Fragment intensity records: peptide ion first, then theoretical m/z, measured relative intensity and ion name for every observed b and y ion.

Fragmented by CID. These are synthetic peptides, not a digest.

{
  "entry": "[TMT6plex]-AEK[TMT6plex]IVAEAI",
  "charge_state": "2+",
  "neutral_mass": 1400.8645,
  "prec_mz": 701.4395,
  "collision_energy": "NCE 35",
  "msms": {"301.21": [1, "b1"],"430.25": [3, "b2"],"450.80": [13, "b4++"],"486.82": [1, "y7++"],"500.33": [34, "b5++"],"535.85": [32, "b6++"],"600.37": [100, "b7++"],"635.89": [73, "b8++"],"787.51": [1, "b3"],"900.59": [2, "b4"],"972.63": [4, "y7"],"999.66": [3, "b5"],"1070.70": [2, "b6"],"1101.67": [1, "y8"]}
}

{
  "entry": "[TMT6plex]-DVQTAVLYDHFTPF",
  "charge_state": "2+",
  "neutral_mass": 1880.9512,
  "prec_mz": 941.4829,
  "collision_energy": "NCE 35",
  "msms": {"345.20": [2, "b1"],"364.19": [2, "y3"],"444.27": [1, "b2"],"572.32": [2, "b3"],"648.31": [2, "y5"],"655.82": [1, "y11++"],"673.37": [2, "b4"],"686.36": [29, "b10++"],"744.41": [7, "b5"],"759.89": [48, "b11++"],"763.34": [2, "y6"],"810.42": [100, "b12++"],"843.48": [19, "b6"],"858.94": [4, "b13++"],"926.40": [1, "y7"],"956.56": [12, "b7"],"1039.49": [3, "y8"],"1119.62": [10, "b8"],"1138.56": [1, "y9"],"1234.65": [27, "b9"],"1371.71": [3, "b10"],"1518.78": [3, "b11"],"1619.83": [2, "b12"]}
}

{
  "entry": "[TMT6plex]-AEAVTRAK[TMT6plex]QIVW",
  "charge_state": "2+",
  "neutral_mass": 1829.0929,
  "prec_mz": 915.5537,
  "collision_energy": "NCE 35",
  "msms": {"301.21": [1, "b1"],"429.26": [1, "b6++"],"430.25": [5, "b2"],"501.29": [3, "b3"],"600.36": [3, "b4"],"643.40": [7, "b8++"],"701.40": [16, "b5"],"707.43": [41, "b9++"],"763.97": [58, "b10++"],"765.45": [3, "y11++"],"813.51": [100, "b11++"],"857.50": [5, "b6"],"902.57": [2, "y5"],"928.54": [2, "b7"],"973.60": [3, "y6"],"1129.70": [2, "y7"],"1230.75": [3, "y8"],"1285.80": [1, "b8"],"1329.82": [1, "y9"],"1400.86": [3, "y10"],"1529.90": [2, "y11"]}
}

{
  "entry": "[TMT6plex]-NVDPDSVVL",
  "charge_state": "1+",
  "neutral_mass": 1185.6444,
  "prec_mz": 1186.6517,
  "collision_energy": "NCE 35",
  "msms": {"344.21": [4, "b1"],"443.28": [8, "b2"],"558.31": [100, "b3"],"629.35": [1, "y6"],"655.36": [1, "b4"],"770.39": [58, "b5"],"857.42": [15, "b6"],"956.49": [40, "b7"],"1055.56": [66, "b8"]}
}

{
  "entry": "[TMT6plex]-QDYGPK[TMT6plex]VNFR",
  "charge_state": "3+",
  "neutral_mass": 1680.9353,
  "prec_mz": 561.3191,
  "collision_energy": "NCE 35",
  "msms": {"175.12": [2, "y1"],"322.19": [1, "y2"],"358.23": [4, "b1"],"436.23": [1, "y3"],"446.78": [2, "y5++"],"473.26": [45, "b2"],"495.31": [4, "y6++"],"523.82": [6, "y7++"],"535.30": [2, "y4"],"574.33": [10, "b6++"],"605.35": [100, "y8++"],"623.86": [6, "b7++"],"636.32": [3, "b3"],"662.86": [6, "y9++"],"680.88": [16, "b8++"],"693.34": [4, "b4"],"754.42": [10, "b9++"]}
}

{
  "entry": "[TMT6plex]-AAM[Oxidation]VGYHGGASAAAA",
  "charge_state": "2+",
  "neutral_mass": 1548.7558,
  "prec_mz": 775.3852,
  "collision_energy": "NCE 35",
  "msms": {"301.21": [1, "b1"],"372.24": [1, "b2"],"488.25": [3, "b7++"],"516.76": [2, "b8++"],"519.28": [1, "b3"],"545.27": [4, "b9++"],"575.28": [2, "y8"],"580.79": [4, "b10++"],"589.77": [1, "y13++"],"618.35": [3, "b4"],"624.31": [19, "b11++"],"625.29": [1, "y14++"],"659.82": [70, "b12++"],"675.37": [2, "b5"],"695.34": [100, "b13++"],"712.34": [6, "y9"],"730.86": [98, "b14++"],"838.43": [7, "b6"],"975.49": [8, "b7"],"1032.51": [2, "b8"]}
}

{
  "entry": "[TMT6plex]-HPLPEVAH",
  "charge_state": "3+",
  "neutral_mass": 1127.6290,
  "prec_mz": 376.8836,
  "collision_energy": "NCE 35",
  "msms": {"156.08": [6, "y1"],"227.11": [2, "y2"],"232.64": [6, "b2++"],"276.64": [98, "y5++"],"289.19": [70, "b3++"],"326.18": [6, "y3"],"333.18": [4, "y6++"],"337.71": [6, "b4++"],"367.23": [34, "b1"],"402.23": [2, "b5++"],"451.77": [6, "b6++"],"455.22": [2, "y4"],"464.28": [2, "b2"],"487.29": [10, "b7++"],"552.28": [100, "y5"],"577.37": [34, "b3"]}
}

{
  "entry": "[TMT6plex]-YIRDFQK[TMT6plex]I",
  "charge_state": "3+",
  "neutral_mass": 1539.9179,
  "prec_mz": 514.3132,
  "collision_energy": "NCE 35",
  "msms": {"331.71": [17, "b3++"],"382.75": [11, "y4++"],"389.23": [100, "b4++"],"393.23": [17, "b1"],"440.26": [11, "y5++"],"462.76": [17, "b5++"],"489.36": [89, "y2"],"506.32": [50, "b2"],"526.79": [6, "b6++"],"574.85": [22, "y7++"],"617.42": [22, "y3"],"705.42": [6, "b7++"],"764.49": [56, "y4"],"777.45": [11, "b4"],"879.51": [11, "y5"]}
}

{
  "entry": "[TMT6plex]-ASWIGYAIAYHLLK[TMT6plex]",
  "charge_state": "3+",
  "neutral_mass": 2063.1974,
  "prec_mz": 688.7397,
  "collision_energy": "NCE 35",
  "msms": {"301.21": [5, "b1"],"301.73": [1, "y3++"],"370.26": [15, "y4++"],"376.28": [42, "y1"],"451.79": [9, "y5++"],"487.31": [10, "y6++"],"489.36": [100, "y2"],"543.85": [6, "y7++"],"574.32": [7, "b3"],"579.37": [3, "y8++"],"602.44": [51, "y3"],"660.90": [13, "y9++"],"731.89": [59, "b11++"],"739.50": [33, "y4"],"744.42": [12, "b5"],"745.95": [5, "y11++"],"788.43": [38, "b12++"],"844.97": [25, "b13++"],"882.51": [3, "y13++"],"902.57": [15, "y5"],"907.49": [8, "b6"],"973.60": [12, "y6"],"978.52": [24, "b7"],"1086.69": [1, "y7"],"1091.61": [8, "b8"],"1162.65": [16, "b9"],"1325.71": [18, "b10"]}
}

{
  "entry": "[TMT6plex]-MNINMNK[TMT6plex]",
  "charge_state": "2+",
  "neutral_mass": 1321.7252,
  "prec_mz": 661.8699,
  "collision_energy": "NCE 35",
  "msms": {"361.21": [43, "b1"],"376.28": [59, "y1"],"475.25": [69, "b2"],"481.77": [6, "y6++"],"490.32": [39, "y2"],"588.34": [47, "b3"],"621.36": [49, "y3"],"702.38": [43, "b4"],"735.40": [100, "y4"],"833.42": [27, "b5"],"848.49": [44, "y5"],"947.46": [31, "b6"],"962.53": [75, "y6"]}
}

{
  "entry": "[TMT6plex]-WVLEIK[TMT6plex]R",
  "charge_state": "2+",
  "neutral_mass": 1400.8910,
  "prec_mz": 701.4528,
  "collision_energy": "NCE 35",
  "msms": {"387.76": [28, "y4++"],"416.25": [93, "b1"],"444.30": [9, "y5++"],"493.83": [11, "y6++"],"515.32": [79, "b2"],"532.38": [15, "y2"],"614.40": [70, "b6++"],"628.40": [56, "b3"],"645.46": [93, "y3"],"757.44": [100, "b4"],"774.50": [35, "y4"],"870.53": [34, "b5"],"887.59": [88, "y5"],"986.66": [92, "y6"],"1227.79": [56, "b6"]}
}

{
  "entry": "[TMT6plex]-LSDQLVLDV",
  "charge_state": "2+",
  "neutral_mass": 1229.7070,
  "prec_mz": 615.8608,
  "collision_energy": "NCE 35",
  "msms": {"233.11": [16, "y2"],"343.25": [9, "b1"],"346.20": [31, "y3"],"430.29": [3, "b2"],"445.27": [6, "y4"],"558.35": [9, "y5"],"673.37": [6, "b4"],"786.46": [25, "b5"],"885.52": [100, "b6"],"888.47": [6, "y8"],"998.61": [34, "b7"],"1113.64": [6, "b8"]}
}